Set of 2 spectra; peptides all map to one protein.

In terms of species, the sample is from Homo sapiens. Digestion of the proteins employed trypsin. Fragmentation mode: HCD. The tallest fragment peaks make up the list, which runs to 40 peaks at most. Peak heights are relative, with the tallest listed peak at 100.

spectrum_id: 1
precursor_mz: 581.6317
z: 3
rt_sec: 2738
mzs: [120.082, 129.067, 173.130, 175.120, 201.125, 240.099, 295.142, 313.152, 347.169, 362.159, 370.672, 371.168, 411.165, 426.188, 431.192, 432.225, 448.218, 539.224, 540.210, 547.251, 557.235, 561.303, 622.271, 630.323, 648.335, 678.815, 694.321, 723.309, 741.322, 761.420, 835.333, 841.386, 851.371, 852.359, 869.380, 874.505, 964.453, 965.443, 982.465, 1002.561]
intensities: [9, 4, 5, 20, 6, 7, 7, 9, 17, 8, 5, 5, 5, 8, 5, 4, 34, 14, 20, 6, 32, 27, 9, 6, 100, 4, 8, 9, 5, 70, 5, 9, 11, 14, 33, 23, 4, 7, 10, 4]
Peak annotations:
| m/z | ion |
|---|---|
| 175.120 | y(1) |
| 347.169 | y(3) |
| 448.218 | y(4) |
| 561.303 | y(5) |
| 648.335 | y(6) |
| 761.420 | y(7) |
| 874.505 | y(8) |
| 1002.561 | y(9) |
| 557.235 | b(5) |
| 741.322 | b(7) |
| 869.380 | b(8) |
| 982.465 | b(9) |
| 431.192 | y(4)-NH3 |
| 630.323 | y(6)-H2O |
| 240.099 | b(2)-NH3 |
| 411.165 | b(4)-NH3 |
| 539.224 | b(5)-H2O |
| 540.210 | b(5)-NH3 |
| 723.309 | b(7)-H2O |
| 851.371 | b(8)-H2O |
| 852.359 | b(8)-NH3 |
| 964.453 | b(9)-H2O |
| 965.443 | b(9)-NH3 |
| 841.386 | a(8) |
| 173.130 | LS-CO internal |
| 201.125 | LS internal |
| 295.142 | PSQ-H2O internal |
| 313.152 | PSQ internal |
Proposed sequence: QQGNEPSQILSLTGDR - 0.99

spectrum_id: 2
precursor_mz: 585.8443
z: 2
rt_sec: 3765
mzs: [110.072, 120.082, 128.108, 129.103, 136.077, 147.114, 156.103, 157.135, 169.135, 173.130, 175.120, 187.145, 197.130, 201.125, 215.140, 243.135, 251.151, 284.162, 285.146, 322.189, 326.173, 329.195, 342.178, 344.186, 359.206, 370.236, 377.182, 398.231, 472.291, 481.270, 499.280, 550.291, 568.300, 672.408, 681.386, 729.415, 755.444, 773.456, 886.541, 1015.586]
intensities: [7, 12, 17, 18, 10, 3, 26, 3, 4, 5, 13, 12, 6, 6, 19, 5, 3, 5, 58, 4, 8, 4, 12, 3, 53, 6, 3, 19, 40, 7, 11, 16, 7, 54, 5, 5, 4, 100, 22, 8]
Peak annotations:
| m/z | ion |
|---|---|
| 175.120 | y(1) |
| 359.206 | y(3) |
| 472.291 | y(4) |
| 672.408 | y(6) |
| 773.456 | y(7) |
| 886.541 | y(8) |
| 1015.586 | y(9) |
| 156.103 | b(1) |
| 285.146 | b(2) |
| 398.231 | b(3) |
| 499.280 | b(4) |
| 342.178 | y(3)-NH3 |
| 755.444 | y(7)-H2O |
| 481.270 | b(4)-H2O |
| 568.300 | b(5)-H2O |
| 681.386 | b(6)-H2O |
| 128.108 | a(1) |
| 370.236 | a(3) |
| 173.130 | SL-CO internal |
| 187.145 | IT-CO internal |
| 197.130 | IT-H2O internal |
| 201.125 | SL internal |
| 215.140 | IT internal |
| 243.135 | EI internal |
| 326.173 | EIT-H2O internal |
| 344.186 | EIT internal |
Proposed sequence: (ac)-IEITSLLPSR - 0.99

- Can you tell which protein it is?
  Nucleoporin Nup43 (NUP43, Q8NFH3).

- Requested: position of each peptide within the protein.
  QQGNEPSQILSLTGDR (202-217), IEITSLLPSR (340-349).

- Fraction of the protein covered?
  That is 26 of 380 residues, so 7%.